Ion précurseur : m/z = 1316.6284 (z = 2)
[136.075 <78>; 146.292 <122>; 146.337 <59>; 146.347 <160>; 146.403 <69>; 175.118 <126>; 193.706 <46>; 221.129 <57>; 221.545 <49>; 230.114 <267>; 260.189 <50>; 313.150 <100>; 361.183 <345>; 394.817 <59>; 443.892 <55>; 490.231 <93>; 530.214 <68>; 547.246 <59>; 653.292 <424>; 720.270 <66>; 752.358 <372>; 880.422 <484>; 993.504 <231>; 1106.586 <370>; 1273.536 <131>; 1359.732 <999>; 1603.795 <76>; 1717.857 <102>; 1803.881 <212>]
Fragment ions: 175.118 y1, 361.183 y3, 490.231 y4, 653.292 y5, 752.358 y6, 880.422 y7, 993.504 y8, 1106.586 y9, 1359.732 y12, 1803.881 y16, 230.114 b2, 1273.536 b11, 313.150 b3-H2O, 547.246 b5-H2O, 136.075 Y immonium
Top hit: TQTFSTYSDNQPGVLIQVYEGER, probability 99%
Mods: none | Calculated monoisotopic mass: 2631.2453 Da | Intensity explained: 81% | Measured neutral mass: 2631.242 Da | Order not fixed by the main ion series: T1-Q2, T3-Y7, S8-Q11, P12-V14, G21-E22

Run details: Organism: Dictyostelium discoideum. Experimental condition: strain: AX3; genotype: wild type; treatment: immunoprecipitation with anti-O-Ser-fucose antibody; extract: anti-FOS immunoprecipitate. Digested with trypsin. MS/MS on Q Exactive Plus, fragmentation by HCD.